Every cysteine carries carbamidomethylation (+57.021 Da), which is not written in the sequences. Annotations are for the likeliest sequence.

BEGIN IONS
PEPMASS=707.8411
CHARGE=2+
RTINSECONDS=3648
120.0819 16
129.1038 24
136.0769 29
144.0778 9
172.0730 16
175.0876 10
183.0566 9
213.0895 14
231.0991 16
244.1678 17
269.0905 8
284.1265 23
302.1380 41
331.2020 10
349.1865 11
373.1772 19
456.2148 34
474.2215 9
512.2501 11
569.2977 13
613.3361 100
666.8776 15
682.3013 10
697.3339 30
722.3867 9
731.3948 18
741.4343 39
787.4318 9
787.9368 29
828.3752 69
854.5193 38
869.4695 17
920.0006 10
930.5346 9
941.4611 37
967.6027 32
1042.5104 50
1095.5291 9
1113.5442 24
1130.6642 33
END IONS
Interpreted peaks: 349.19 -> y3; 512.25 -> y4; 697.33 -> y6; 828.38 -> y7; 941.46 -> y8; 1042.51 -> y9; 1113.54 -> y10; 231.10 -> b2; 302.14 -> b3; 373.18 -> b4; 474.22 -> b5; 1095.53 -> y10-18; 213.09 -> b2-18; 284.13 -> b3-18; 456.21 -> b5-18; 569.30 -> b6-18; 136.08 -> immonium Y
Best match: (+27.99)-TTAATLMNAYSSR - 0.85 / other - 0.15
Molecular formula: C58H95N17O22S
Intensity explained: 48%
Backbone bonds with an ion: 8 of 12
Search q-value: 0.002
Measured neutral mass: 1413.668 Da
Order taken from the database: T1-T2, N8-A9, S11-R13

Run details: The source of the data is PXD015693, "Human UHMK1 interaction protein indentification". Taxonomy: Homo sapiens. Sample conditions: strain: HEK293T; material: cells; extract: anti-Flag M2 immunoprecipitate, SDS-PAGE gel; method: LCQ Classic ion trap MS/MS. Proteolysis was carried out with trypsin. Fragmentation by HCD.